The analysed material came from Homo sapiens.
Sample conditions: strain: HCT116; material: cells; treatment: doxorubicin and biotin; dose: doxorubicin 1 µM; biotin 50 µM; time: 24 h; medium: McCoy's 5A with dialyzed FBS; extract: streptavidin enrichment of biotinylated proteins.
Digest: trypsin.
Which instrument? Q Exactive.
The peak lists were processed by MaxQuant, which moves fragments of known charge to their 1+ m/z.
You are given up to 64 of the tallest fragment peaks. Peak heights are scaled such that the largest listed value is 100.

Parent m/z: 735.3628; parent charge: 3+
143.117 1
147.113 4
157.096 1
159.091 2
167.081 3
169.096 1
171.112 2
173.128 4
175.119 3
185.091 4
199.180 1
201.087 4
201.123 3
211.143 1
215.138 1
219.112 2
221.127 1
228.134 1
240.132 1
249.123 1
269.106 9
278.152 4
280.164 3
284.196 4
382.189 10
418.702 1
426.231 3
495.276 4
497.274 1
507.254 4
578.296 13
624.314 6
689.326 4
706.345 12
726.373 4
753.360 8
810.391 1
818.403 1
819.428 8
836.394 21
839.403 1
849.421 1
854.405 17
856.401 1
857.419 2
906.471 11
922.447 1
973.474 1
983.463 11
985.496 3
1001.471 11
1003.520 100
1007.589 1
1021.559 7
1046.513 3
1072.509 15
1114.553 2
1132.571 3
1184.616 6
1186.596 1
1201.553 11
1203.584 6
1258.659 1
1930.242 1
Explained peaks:
147.11 → y1 +K
278.15 → y2 +M
507.25 → y4 +TQ
578.30 → y5 +A
706.35 → y6 +Q
819.43 → y7 +L
906.47 → y8 +S
1003.52 → y9 +P
1132.57 → y10 +E
1203.58 → y11 +A
726.37 → y13++ +TF
269.11 → b2 +MH
382.19 → b3 +I
495.28 → b4 +L
624.31 → b5 +E
753.36 → b6 +E
854.41 → b7 +T
1001.47 → b8 +F
1072.51 → b9 +A
1201.55 → b10 +E
849.42 → b15++
689.33 → y6-NH3
985.50 → y9-H2O
1114.55 → y10-H2O
836.39 → b7-H2O
418.70 → b7-H2O++
983.46 → b8-H2O
973.47 → a8
157.10 → internal-PS-CO
167.08 → internal-PS-H2O
173.13 → internal-SL-CO
185.09 → internal-PS
201.09 → internal-AE
201.12 → internal-SL
219.11 → internal-FA
221.13 → internal-TF-CO
249.12 → internal-TF
426.23 → internal-PSLQ
497.27 → internal-PSLQA
Potential peptides: {"MHILEETFAEPSLQATQMK": 0.99}
PTMs: none | Precursor error: +0.6 ppm | Explained intensity: 87% | Cleavages seen: 16 of 18 | From protein: Myocardin-related transcription factor B (MRTFB, Q9ULH7) | Organism: Homo sapiens | Precursor neutral mass: 2203.067 Da | Residues the ladder does not order: M1-H2, T16-Q17